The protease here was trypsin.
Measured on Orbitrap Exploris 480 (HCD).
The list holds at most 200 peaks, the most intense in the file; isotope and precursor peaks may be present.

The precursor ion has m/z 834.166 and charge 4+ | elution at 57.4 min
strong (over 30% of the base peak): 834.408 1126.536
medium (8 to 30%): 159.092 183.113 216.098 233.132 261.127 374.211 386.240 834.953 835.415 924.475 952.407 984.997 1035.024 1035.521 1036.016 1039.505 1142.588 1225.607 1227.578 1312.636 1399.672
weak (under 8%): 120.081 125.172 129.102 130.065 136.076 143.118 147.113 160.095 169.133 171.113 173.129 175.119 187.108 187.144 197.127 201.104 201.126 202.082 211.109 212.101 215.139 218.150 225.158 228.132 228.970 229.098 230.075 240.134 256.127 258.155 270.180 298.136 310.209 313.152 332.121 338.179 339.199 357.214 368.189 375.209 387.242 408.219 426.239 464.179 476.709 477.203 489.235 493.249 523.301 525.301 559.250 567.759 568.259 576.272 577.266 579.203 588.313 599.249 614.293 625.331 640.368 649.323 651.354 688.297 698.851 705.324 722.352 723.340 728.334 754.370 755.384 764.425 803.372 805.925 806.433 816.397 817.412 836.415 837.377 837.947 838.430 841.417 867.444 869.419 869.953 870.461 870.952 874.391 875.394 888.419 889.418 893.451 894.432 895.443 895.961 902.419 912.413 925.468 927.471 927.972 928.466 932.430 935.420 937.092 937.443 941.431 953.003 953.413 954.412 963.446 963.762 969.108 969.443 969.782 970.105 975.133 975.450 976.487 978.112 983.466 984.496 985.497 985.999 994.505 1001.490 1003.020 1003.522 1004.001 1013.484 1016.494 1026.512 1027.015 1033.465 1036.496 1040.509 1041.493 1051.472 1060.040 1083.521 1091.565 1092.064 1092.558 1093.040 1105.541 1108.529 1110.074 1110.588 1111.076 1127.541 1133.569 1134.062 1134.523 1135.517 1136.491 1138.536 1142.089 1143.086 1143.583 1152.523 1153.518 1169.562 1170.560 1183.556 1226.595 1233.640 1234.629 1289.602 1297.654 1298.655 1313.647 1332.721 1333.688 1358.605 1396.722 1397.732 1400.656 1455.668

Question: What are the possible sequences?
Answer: M[Oxidation]LIDSFNDVTITNDGATIVKEM[Oxidation]EIQHPAAK [0.99]

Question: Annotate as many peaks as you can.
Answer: 147.113 (y1), 218.150 (y2), 386.240 (y4), 523.301 (y5), 651.354 (y6), 1169.562 (y10), 1297.654 (y11), 649.323 (y11++), 1396.722 (y12), 805.925 (y14++), 869.953 (y16++), 927.471 (y17++), 984.496 (y18++), 1035.024 (y19++), 1091.565 (y20++), 1142.089 (y21++), 261.127 (b2), 374.211 (b3), 489.235 (b4), 576.272 (b5), 723.340 (b6), 837.377 (b7), 952.407 (b8), 1051.472 (b9), 1152.523 (b10), 983.466 (b26+++), 1039.505 (b28+++), 129.102 (y1-H2O), 201.126 (y2-NH3), 1332.721 (y12-CH4SO), 1003.020 (y19-CH4SO++), 1026.512 (y19-NH3++), 1133.569 (y21-NH3++), 197.127 (b2-CH4SO), 705.324 (b6-H2O), 1033.465 (b9-H2O), 1134.523 (b10-H2O), 233.132 (a2), 240.134 (internal-PAA), 357.214 (internal-VKE), 464.179 (internal-DSFN), 120.081 (immonium F), 387.242 (y4 13C), 806.433 (y14++ 13C), 870.461 (y16++ 13C), 927.972 (y17++ 13C), 928.466 (y17++ 13C2), 953.413 (b8 13C), 954.412 (b8 13C2), 984.997 (y18++ 13C), 985.497 (y18++ 13C2), 985.999 (y18++ 13C3), 1003.522 (y19-CH4SO++ 13C), 1027.015 (y19-NH3++ 13C), 1035.521 (y19++ 13C), 1036.016 (y19++ 13C2), 1092.064 (y20++ 13C), 1092.558 (y20++ 13C2), 1134.062 (y21-NH3++ 13C), 1135.517 (b10-H2O 13C), 1142.588 (y21++ 13C), 1143.086 (y21++ 13C2), 1143.583 (y21++ 13C3), 1153.518 (b10 13C), 1170.560 (y10 13C), 1298.655 (y11 13C), 1397.732 (y12 13C)

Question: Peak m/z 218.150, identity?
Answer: Peak at m/z 218.150, assigned y2: the last 2 residues (AK), charge 1+.

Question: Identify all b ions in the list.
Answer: b2, b3, b4, b5, b6, b7, b8, b9, b10, b26 and b28.